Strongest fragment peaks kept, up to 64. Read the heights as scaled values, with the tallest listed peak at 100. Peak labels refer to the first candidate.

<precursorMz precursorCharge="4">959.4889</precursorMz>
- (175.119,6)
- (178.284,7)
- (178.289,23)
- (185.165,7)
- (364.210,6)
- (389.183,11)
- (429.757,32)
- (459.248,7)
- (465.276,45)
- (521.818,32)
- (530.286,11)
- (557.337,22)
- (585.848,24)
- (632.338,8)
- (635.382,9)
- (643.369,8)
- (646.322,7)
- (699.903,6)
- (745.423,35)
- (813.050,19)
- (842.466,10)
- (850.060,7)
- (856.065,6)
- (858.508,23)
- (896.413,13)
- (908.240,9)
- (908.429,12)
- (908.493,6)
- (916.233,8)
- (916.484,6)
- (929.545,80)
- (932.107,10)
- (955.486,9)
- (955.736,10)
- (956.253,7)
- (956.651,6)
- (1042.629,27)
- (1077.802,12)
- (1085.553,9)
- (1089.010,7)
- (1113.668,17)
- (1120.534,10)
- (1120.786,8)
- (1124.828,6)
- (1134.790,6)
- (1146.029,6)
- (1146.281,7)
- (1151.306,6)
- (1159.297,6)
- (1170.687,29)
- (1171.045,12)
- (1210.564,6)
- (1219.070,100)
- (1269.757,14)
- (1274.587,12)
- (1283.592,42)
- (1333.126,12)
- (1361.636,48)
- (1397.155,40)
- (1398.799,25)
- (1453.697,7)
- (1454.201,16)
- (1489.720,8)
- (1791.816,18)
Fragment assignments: y1 +R 175.119; y3 +HF 459.248; y4 +A 530.286; y5 +L 643.369; y7 +AQ 842.466; y9 +NE 1085.553; y15 1791.816; y15^2 896.413; y18^2 +QEK 1089.010; y20^2 +PY 1219.070; y20^3 813.050; y21^2 +E 1283.592; y21^3 856.065; y22^2 +V 1333.126; y23^2 +G 1361.636; y24^2 +A 1397.155; y25^2 +I 1453.697; b6 632.338; b7 +I 745.423; b8 +L 858.508; b8^2 429.757; b9 +A 929.545; b9^2 465.276; b10 +I 1042.629; b10^2 521.818; b11 +A 1113.668; b11^2 557.337; b12 +G 1170.687; b12^2 585.848; b13 +V 1269.757; b13^2 635.382; b14 +E 1398.799; b14^2 699.903; b26^3 955.486; y20-NH3^2 1210.564; y21-H2O^2 1274.587; b7-H2O^2 364.210; int. PYQ 389.183; int. PYQEK 646.322; y25^2 13C 1454.201
Ranked matches:
#1 KT[Formyl]SSLSILAIAGVEPYQEKPGEEYMNEAQLAHFR	unlikely, 25%
#2 KTS[Formyl]SLSILAIAGVEPYQEKPGEEYMNEAQLAHFR	unlikely, 20%
#3 KTSS[Formyl]LSILAIAGVEPYQEKPGEEYMNEAQLAHFR	unlikely, 20%
#4 KTSSLS[Formyl]ILAIAGVEPYQEKPGEEYMNEAQLAHFR	unlikely, 20%
#5 none of these	unlikely, 15%
The fragments leave the site open.

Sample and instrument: The origin of the sample is Escherichia coli. Recorded for this sample: fraction: peptide SEC fraction 5. The proteins underwent trypsin digestion. Measured on Orbitrap Fusion Lumos (HCD).